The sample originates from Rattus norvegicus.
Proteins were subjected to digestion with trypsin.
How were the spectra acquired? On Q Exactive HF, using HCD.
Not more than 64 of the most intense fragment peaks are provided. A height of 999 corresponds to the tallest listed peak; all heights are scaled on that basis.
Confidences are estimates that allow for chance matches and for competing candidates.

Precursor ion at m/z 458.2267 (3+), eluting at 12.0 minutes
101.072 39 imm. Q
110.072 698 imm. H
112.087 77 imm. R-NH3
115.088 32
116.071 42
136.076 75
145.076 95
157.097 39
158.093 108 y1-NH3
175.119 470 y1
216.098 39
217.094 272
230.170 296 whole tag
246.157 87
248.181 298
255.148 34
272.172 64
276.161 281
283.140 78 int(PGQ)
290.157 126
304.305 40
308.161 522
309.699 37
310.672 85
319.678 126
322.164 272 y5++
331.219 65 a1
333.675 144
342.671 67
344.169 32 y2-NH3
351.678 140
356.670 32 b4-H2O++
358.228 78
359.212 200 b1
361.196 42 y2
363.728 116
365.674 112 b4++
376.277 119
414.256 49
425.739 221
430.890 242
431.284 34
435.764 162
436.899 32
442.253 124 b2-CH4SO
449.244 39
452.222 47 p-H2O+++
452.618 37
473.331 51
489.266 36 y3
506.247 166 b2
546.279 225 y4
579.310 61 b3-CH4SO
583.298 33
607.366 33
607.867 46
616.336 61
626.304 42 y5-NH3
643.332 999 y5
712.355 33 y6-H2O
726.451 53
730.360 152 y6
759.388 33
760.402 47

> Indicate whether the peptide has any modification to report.
Yep: a TMT 6/10/11-plex tag on the N-terminus and oxidation on M2.

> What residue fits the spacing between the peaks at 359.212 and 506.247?
Observed difference: 147.035. Matching residue: methionine (M) with oxidation. Residue mass: 147.035.

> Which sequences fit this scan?
* [TMT6plex]-EM[Oxidation]HSPGQWR [0.99]

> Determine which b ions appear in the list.
b1, b2 and b4.

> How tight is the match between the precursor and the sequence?
The error is +1.9 ppm, given a calculated m/z of 458.2258.

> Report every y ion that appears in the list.
y1, y2, y3, y4, y5 and y6.

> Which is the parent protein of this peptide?
Decapping and exoribonuclease protein (Dxo, Q6MG77), residues 259 to 267.